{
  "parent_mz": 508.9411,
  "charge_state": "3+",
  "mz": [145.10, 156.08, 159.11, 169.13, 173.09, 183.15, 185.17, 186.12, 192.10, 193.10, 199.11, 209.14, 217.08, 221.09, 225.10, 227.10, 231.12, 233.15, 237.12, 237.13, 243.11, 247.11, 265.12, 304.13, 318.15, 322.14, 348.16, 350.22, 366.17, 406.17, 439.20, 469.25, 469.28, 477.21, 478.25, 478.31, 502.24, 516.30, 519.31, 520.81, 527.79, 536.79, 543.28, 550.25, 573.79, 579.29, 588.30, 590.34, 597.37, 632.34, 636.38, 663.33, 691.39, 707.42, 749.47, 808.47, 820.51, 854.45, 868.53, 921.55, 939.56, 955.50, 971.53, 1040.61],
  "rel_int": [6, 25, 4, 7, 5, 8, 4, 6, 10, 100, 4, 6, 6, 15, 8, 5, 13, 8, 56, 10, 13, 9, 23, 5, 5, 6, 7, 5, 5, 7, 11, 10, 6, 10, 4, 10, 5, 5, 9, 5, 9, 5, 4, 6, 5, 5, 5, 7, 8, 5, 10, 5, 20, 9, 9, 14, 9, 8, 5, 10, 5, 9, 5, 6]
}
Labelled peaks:
m/z 233.15: y2 +IT
m/z 469.28: y4 +HV
m/z 597.37: y5 +K
m/z 868.53: y8 +SAI
m/z 939.56: y9 +A
m/z 1040.61: y10 +T
m/z 520.81: y10(2+)
m/z 221.09: b2 +GY
m/z 322.14: b3 +T
m/z 921.55: y9-H2O
m/z 304.13: b3-H2O
m/z 588.30: b11-H2O(2+)
m/z 193.10: a2
m/z 348.16: internal TYT-H2O
m/z 350.22: internal HVI
m/z 366.17: internal TYT
m/z 478.31: internal IKHV
Likeliest peptide: GYTYTASAIKHVIT, 0.99
Precursor mass error: +2.0 ppm
Explained intensity: 32%
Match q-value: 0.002
Protein match: Integrin alpha-X (Itgax, Q9QXH4)
Position in protein: 225-238
Species: Mus musculus
Residues whose order the peaks leave open: G1-Y2, S7-I9, H11-V12, I13-T14

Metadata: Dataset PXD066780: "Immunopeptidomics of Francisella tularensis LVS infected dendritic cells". Digestion: none; peptides measured without protease treatment. Instrument: Q Exactive.